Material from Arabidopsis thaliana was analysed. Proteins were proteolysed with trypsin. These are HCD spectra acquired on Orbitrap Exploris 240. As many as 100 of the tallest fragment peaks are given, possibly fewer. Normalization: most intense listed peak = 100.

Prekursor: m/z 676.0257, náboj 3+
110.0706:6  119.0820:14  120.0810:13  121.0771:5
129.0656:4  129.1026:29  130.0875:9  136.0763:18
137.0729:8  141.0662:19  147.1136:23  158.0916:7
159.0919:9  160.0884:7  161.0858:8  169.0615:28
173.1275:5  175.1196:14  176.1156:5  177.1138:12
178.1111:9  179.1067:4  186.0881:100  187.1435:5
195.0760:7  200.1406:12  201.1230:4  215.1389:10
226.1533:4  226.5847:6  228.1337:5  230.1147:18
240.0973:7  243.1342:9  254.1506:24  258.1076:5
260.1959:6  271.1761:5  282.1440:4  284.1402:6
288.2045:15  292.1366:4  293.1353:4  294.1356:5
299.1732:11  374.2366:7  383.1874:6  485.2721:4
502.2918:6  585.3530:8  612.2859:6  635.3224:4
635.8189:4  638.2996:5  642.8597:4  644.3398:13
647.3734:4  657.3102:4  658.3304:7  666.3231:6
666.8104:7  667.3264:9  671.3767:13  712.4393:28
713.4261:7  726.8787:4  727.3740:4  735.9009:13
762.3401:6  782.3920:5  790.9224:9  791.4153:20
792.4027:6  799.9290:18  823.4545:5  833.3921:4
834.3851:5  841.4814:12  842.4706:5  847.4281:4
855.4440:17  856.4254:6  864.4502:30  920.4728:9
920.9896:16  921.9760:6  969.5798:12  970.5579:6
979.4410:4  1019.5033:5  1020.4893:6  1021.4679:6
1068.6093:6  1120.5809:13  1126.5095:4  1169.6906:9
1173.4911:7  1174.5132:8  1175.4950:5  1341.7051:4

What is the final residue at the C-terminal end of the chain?
That is lysine (K).

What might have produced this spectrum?
ANIEQEGN[Deamidated]TVKEPIQNIK
Est. probability: 0.98
Also possible: nothing close

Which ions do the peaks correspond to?
b2 186.0881, y15(2+) 864.4502, y1-H2O 129.1026, b2-NH3 169.0615, y6 712.4393, y1 147.1136, y14-NH3(2+) 791.4153, y14(2+) 799.9290, int. EQ-CO 230.1147, y15-H2O(2+) 855.4440, y16(2+) 920.9896, y12(2+) 671.3767, y13(2+) 735.9009, y7 841.4814, int. NI-CO 200.1406, y8 969.5798, b3 299.1732, int. IE-CO 215.1389, y14-H2O(2+) 790.9224, int. IE 243.1342, y10 1169.6906, y1-NH3 130.0875, y10(2+) 585.3530, a2 158.0916, int. EQ-H2O 240.0973, y3 374.2366, y2 260.1959, int. TV-CO 173.1275, int. EQ 258.1076, int. NI 228.1337, a3 271.1761, y13-NH3(2+) 727.3740, y4-NH3 485.2721, int. TV 201.1230, y11(2+) 642.8597, b3-NH3 282.1440

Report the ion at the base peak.
Assignment for m/z 186.0881: b2, i.e. the first 2 residues (AN), charge 1+.

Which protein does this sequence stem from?
Lipoxygenase 2, chloroplastic (LOX2, P38418), residues 57 to 74.